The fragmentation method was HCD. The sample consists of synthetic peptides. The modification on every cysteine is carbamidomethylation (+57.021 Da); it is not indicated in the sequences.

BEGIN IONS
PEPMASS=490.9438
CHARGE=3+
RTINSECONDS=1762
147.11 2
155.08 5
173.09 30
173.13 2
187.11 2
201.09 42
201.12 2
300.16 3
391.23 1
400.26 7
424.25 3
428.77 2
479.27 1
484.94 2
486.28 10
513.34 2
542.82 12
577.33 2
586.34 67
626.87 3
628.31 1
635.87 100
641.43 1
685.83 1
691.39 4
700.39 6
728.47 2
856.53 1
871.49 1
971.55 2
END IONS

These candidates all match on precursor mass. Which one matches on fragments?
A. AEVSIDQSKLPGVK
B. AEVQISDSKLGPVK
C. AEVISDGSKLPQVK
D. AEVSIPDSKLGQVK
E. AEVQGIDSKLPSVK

A: AEVSIDQSKLPGVK. Matching b and y ions: 15 for A, 10 for B, 11 for C, 9 for D and 6 for E.

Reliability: 99%
Identified fragments: y1 at 147.11, internal-PG at 155.08, a2 at 173.09, internal-SI-CO at 173.13, internal-VS at 187.11, b2 at 201.09, internal-SI at 201.12, b3 at 300.16, y11+++ at 391.23, y4 at 400.26, y12+++ at 424.25, y8++ at 428.77, parent-H2O+++ at 484.94, y9++ at 486.28, y5 at 513.34, y10++ at 542.82, y11-H2O++ at 577.33, y11++ at 586.34, y12-H2O++ at 626.87, y12++ at 635.87, y6 at 641.43, y13-H2O++ at 691.39, y13++ at 700.39, y7 at 728.47, y8 at 856.53, y9 at 971.55